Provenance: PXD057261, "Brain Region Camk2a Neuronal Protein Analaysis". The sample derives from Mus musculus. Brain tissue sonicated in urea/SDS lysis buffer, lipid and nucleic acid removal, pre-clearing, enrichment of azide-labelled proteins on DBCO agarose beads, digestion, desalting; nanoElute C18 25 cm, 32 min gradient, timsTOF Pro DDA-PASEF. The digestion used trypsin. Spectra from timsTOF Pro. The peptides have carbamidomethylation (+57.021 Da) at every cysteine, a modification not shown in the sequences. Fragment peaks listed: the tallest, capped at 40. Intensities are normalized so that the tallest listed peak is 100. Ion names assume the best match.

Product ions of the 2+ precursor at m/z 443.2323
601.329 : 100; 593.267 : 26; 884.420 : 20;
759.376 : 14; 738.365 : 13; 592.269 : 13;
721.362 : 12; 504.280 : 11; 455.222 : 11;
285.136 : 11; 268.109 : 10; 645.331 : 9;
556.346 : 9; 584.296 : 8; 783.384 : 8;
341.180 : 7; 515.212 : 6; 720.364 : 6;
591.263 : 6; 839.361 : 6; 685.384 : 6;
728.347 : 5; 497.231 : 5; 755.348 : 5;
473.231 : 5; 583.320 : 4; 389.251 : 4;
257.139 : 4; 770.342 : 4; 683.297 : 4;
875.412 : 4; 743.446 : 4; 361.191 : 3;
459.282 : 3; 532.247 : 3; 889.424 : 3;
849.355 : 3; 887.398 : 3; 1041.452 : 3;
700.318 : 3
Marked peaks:
  389.251 y3 +KNK
  504.280 y4 +D
  601.329 y5 +P
  285.136 b2 +FH
  583.320 y5-H2O
  584.296 y5-NH3
  721.362 y6-NH3
  361.191 y6-NH3²⁺
  257.139 a2
  341.180 int(PDK)
  455.222 int(PDKN)
Top hit: FHPDKNK
Est. probability: 95%
PTMs: none | Molecular formula: C40H60N12O11 | Theoretical neutral mass: 884.4505 Da | Matched intensity: 46% | Backbone bonds with an ion: 3 of 6 | Measured neutral mass: 884.450 Da